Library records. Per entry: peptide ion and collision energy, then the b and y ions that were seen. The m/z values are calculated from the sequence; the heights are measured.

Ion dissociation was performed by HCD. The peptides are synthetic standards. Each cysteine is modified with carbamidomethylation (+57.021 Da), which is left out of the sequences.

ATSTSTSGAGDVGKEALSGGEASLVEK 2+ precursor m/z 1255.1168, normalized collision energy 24
BEGIN PEAKS
1573.84;999 <y16>
936.39;853 <b11>
1182.06;755 <b26(2+)>
976.49;585 <y10>
1474.77;536 <y15>
1117.54;439 <b25(2+)>
1289.66;414 <y13>
1533.74;414 <b17>
1169.07;390 <y25(2+)>
375.22;366 <y3>
575.34;341 <y5>
646.38;341 <y6>
1035.46;341 <b12>
1160.62;341 <y12>
889.46;292 <y9>
276.16;268 <y2>
980.99;268 <y21(2+)>
1031.52;268 <y22(2+)>
1089.58;268 <y11>
1745.89;268 <y18>
1075.03;244 <y23(2+)>
1349.62;244 <b15>
488.31;219 <y4>
832.44;219 <y8>
1125.56;195 <y24(2+)>
1863.86;195 <b21>
1873.95;195 <y20>
937.48;171 <y20(2+)>
764.34;146 <b9>
967.95;146 <b22(2+)>
1068.01;146 <b24(2+)>
1420.66;146 <b16>
1011.47;122 <b23(2+)>
1219.60;122 <y26(2+)>
1934.89;122 <b22>
1092.48;97 <b13>
1220.58;97 <b14>
1620.77;97 <b18>
1688.87;97 <y17>
693.30;73 <b8>
1417.75;73 <y14>
1816.93;73 <y19>
END PEAKS

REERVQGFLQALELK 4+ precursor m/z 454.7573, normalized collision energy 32
BEGIN PEAKS
501.76;999 <b8(2+)>
558.30;559 <b9(2+)>
428.23;539 <b7(2+)>
573.36;350 <y5>
622.33;300 <b10(2+)>
260.20;260 <y2>
147.11;150 <y1>
502.32;140 <y4>
389.24;110 <y3>
399.71;80 <b6(2+)>
657.85;70 <b11(2+)>
701.42;70 <y6>
251.67;30 <y4(2+)>
286.15;30 <b2>
335.69;10 <b5(2+)>
714.39;10 <b12(2+)>
END PEAKS

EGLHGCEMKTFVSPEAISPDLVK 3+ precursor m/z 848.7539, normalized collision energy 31
BEGIN PEAKS
1068.59;999 <y10>
1155.63;689 <y11>
658.38;390 <y6>
842.50;370 <y8>
571.34;360 <y5>
914.35;340 <b8>
534.80;300 <y10(2+)>
771.46;240 <y7>
437.21;200 <b4>
147.11;180 <y1>
783.31;180 <b7>
1254.69;180 <y12>
971.54;160 <y9>
1042.44;140 <b9>
1054.52;130 <y19(2+)>
572.25;120 <b10(2+)>
695.32;110 <b12(2+)>
1476.66;100 <b13>
578.32;90 <y11(2+)>
943.94;90 <b17(2+)>
246.18;80 <y2>
887.40;80 <b16(2+)>
1093.50;80 <b20(2+)>
1389.63;80 <b12>
359.27;70 <y3>
738.83;70 <b13(2+)>
494.24;60 <b5>
645.78;60 <b11(2+)>
1290.56;60 <b11>
654.27;50 <b6>
987.46;50 <b18(2+)>
1401.76;50 <y13>
1143.49;40 <b10>
END PEAKS

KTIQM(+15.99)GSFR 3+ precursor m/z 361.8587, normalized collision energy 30
BEGIN PEAKS
466.24;999 <y4>
175.12;290 <y1>
322.19;290 <y2>
409.22;250 <y3>
343.23;200 <b3>
471.29;140 <b4>
236.15;70 <b4(2+)>
613.28;70 <y5>
230.15;60 <b2>
309.67;30 <b5(2+)>
205.11;20 <y3(2+)>
END PEAKS

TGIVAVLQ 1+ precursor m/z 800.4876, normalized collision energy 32
BEGIN PEAKS
442.27;999 <b5>
272.16;901 <b3>
371.23;509 <b4>
147.08;450 <y1>
541.33;294 <b6>
159.08;157 <b2>
654.42;137 <b7>
END PEAKS

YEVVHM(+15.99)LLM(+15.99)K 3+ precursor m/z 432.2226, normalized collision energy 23
BEGIN PEAKS
501.78;999 <y8(2+)>
566.30;689 <y9(2+)>
293.11;300 <b2>
402.71;240 <y6(2+)>
452.24;220 <y7(2+)>
667.35;60 <y5>
804.41;60 <y6>
520.32;40 <y4>
147.11;30 <y1>
294.15;30 <y2>
314.66;30 <b5(2+)>
407.23;30 <y3>
334.18;10 <y5(2+)>
388.18;10 <b6(2+)>
392.18;10 <b3>
END PEAKS